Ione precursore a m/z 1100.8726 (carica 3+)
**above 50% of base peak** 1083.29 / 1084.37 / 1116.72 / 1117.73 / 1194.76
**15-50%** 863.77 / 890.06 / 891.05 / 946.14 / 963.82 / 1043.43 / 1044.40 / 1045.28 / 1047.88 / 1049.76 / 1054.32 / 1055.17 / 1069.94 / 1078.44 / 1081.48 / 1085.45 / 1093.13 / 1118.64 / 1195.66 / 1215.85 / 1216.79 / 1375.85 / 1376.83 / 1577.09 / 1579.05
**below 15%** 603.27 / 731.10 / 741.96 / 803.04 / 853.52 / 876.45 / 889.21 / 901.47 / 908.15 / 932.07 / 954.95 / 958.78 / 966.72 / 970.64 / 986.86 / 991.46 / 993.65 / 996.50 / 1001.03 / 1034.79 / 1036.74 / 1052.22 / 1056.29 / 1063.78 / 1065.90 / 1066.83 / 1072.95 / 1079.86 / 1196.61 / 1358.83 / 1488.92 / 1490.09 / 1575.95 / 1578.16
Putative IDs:
1. SHKENKVEEIPDSTMSIC(+57.02)VPSETVDEIVK (90%)
Calculated monoisotopic mass: 3299.5901 Da
Mass error: +1.8 ppm
Backbone bonds with an ion: 8 of 28
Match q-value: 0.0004
Protein: ATPase family AAA domain-containing protein 5 (ATAD5, Q96QE3)
Peak assignments:
603.27 y5
1116.72 y10
1215.85 y11
1375.85 y12
1488.92 y13
1575.95 y14
1054.32 y19 2+
1081.48 b9
1194.76 b10
863.77 b15 2+
963.82 b17 2+
1093.13 b19 2+
1358.83 y12-NH3
1034.79 b18-H2O 2+
1117.73 y10 M+1
1195.66 b10 M+1
1216.79 y11 M+1
1376.83 y12 M+1
1490.09 y13 M+1

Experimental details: The sample under study is from Homo sapiens. Proteins were subjected to digestion with trypsin. Tandem mass spectra were obtained on Orbitrap Fusion Lumos by means of CID fragmentation. The fragment scans are low resolution (about ±0.5 m/z).